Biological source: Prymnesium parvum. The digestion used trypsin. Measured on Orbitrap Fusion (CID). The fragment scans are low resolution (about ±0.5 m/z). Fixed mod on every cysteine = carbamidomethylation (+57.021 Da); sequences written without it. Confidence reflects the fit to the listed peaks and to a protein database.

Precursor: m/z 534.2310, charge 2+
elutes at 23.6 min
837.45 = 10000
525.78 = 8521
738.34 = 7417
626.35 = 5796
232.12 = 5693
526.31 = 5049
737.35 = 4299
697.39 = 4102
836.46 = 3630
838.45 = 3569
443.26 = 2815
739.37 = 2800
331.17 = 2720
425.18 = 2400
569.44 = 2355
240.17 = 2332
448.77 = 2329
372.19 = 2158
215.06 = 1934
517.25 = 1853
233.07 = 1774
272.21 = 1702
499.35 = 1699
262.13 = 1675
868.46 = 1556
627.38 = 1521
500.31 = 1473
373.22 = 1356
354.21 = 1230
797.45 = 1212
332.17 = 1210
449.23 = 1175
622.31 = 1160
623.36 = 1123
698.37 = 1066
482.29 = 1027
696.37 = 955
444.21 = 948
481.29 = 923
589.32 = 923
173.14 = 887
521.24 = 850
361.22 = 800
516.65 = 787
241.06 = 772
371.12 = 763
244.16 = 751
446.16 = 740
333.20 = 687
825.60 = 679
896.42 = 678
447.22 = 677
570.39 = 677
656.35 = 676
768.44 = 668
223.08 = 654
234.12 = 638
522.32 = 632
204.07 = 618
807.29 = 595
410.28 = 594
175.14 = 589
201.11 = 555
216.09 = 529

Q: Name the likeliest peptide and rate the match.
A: ACVDTCVSR
Posterior probability: 99%

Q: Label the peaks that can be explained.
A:
  175.14 y1
  204.07 a2
  232.12 b2
  244.16 y2-H2O
  262.13 y2
  331.17 b3
  361.22 y3
  446.16 b4
  521.24 y4
  622.31 y5
  737.35 y6
  836.46 y7

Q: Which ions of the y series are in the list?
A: y1, y2, y3, y4, y5, y6 and y7.